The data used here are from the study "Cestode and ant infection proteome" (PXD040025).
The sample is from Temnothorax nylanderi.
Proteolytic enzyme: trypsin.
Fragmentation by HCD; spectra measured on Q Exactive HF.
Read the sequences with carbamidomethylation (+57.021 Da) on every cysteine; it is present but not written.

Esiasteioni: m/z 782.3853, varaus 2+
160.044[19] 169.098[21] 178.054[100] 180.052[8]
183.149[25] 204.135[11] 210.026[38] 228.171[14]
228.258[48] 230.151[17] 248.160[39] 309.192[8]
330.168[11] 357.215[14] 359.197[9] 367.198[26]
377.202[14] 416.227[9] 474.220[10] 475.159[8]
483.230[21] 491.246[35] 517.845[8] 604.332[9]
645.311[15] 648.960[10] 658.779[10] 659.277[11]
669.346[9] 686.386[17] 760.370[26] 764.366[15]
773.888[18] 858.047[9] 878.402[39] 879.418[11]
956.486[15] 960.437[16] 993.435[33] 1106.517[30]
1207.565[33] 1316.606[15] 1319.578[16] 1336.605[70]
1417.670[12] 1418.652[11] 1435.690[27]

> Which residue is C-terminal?
Lysine, K.

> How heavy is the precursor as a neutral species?
The neutral mass is 1562.756 Da, from (m/z − 1.00728) × 2.

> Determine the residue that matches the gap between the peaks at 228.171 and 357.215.
Measured gap 129.044 versus residue mass 129.043: a match to glutamate (E).

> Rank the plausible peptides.
KVETLDNCINETK [90%]

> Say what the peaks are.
{"b2": 228.17, "y2-H2O": 230.15, "y2": 248.16, "internal VET": 330.17, "b3": 357.22, "y3-H2O": 359.20, "y3": 377.20, "y4-NH3": 474.22, "y4": 491.25, "y5": 604.33, "b6-NH3": 669.35, "y6": 764.37, "precursor-NH3²⁺": 773.89, "y7": 878.40, "b8": 960.44, "y8": 993.44, "y9": 1106.52, "y10": 1207.57, "b11": 1316.61, "y11-NH3": 1319.58, "y11": 1336.61, "b12": 1417.67, "y12-NH3": 1418.65, "y12": 1435.69}

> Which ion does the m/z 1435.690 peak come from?
It is y12 at m/z 1435.690: the last 12 residues (VETLDNCINETK), charge 1+.

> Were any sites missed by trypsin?
missed=1; after K1.

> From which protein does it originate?
Pheromone-binding protein Gp-9 (LOC112456884, A0A6J1Q1S9, Temnothorax curvispinosus), residues 105 to 117; it is shared, with other genes numbering 1.